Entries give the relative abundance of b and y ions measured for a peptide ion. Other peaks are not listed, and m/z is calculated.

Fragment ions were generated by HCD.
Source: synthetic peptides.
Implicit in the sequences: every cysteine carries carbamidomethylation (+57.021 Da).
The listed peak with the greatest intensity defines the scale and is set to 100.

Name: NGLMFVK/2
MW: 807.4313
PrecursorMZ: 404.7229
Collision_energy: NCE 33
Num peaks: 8
147.113 100 y1
172.072 12 b2
246.181 26 y2
285.156 5 b3
393.250 20 y3
524.290 46 y4
637.374 3 y5
694.396 9 y6

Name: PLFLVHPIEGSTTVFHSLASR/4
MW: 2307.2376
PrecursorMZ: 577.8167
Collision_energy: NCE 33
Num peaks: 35
175.119 28 y1
211.144 66 b2
262.151 5 y2
333.188 12 y3
335.685 39 y6(2+)
354.216 6 b6(2+)
358.213 19 b3
409.219 20 y7(2+)
446.272 22 y4
458.754 6 y8(2+)
471.297 25 b4
509.277 8 y9(2+)
533.304 79 y5
534.614 11 y15(3+)
559.801 4 y10(2+)
570.365 13 b5
580.301 23 y16(3+)
603.317 4 y11(2+)
631.828 9 y12(2+)
670.363 64 y6
696.349 28 y13(2+)
700.041 17 y19(3+)
707.424 21 b6
737.736 5 y20(3+)
752.891 9 y14(2+)
801.418 100 y15(2+)
817.432 75 y7
869.947 14 y16(2+)
916.500 21 y8
1017.548 13 y9
1118.595 11 y10
1205.627 4 y11
1262.649 17 y12
1391.691 20 y13
1601.828 5 y15

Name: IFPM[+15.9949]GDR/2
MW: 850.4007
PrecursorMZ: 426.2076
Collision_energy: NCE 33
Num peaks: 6
175.119 42 y1
261.160 15 b2
296.131 100 y5(2+)
347.167 28 y3
494.203 37 y4
591.255 79 y5

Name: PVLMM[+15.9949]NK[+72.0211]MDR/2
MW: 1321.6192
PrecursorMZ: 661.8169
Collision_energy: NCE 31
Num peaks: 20
175.119 56 y1
197.128 100 b2
290.146 7 y2
310.213 35 b3
421.186 7 y3
507.214 4 y7(2+)
517.248 2 b8(2+)
563.756 9 y8(2+)
588.288 8 b5
613.291 23 y9(2+)
621.302 5 y4
702.331 1 b6
735.345 15 y5
882.381 31 y6
902.447 3 b7
1013.421 45 y7
1033.488 1 b8
1126.505 52 y8
1148.515 2 b9
1225.574 14 y9

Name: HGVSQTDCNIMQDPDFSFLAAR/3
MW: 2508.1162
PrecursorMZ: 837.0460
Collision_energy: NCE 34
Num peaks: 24
175.119 29 y1
195.088 7 b2
246.156 7 y2
294.156 9 b3
317.193 6 y3
430.277 5 y4
509.247 14 b5
512.267 5 y9(2+)
556.743 10 b10(2+)
577.346 8 y5
610.294 8 b6
664.378 10 y6
725.321 17 b7
811.446 35 y7
885.352 9 b8
926.473 13 y8
999.395 44 b9
1023.526 100 y9
1112.479 23 b10
1138.553 24 y10
1243.519 9 b11
1266.611 17 y11
1397.652 14 y12
1486.605 7 b13

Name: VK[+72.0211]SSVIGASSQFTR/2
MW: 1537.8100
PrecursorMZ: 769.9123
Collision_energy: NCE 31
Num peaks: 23
175.119 21 y1
276.167 6 y2
300.192 68 b2
387.224 36 b3
423.235 6 y3
474.256 14 b4
483.754 1 y9(2+)
494.769 1 b10(2+)
551.294 5 y4
573.324 6 b5
638.326 4 y5
686.408 3 b6
725.358 18 y6
796.395 14 y7
814.467 1 b8
853.416 79 y8
901.499 1 b9
966.500 83 y9
988.531 1 b10
1065.569 21 y10
1152.601 23 y11
1239.633 100 y12
1439.749 1 y13

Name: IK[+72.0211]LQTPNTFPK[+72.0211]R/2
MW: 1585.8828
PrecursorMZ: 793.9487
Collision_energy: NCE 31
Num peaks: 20
175.119 32 y1
314.207 100 b2
375.235 4 y2
427.292 26 b3
466.253 2 y7(2+)
472.288 42 y3
516.777 2 y8(2+)
555.350 4 b4
619.356 12 y4
656.398 2 b5
706.893 1 b11(2+)
720.404 5 y5
834.447 4 y6
931.500 76 y7
968.541 1 b8
1032.547 30 y8
1115.609 1 b9
1160.606 29 y9
1273.690 46 y10
1473.806 1 y11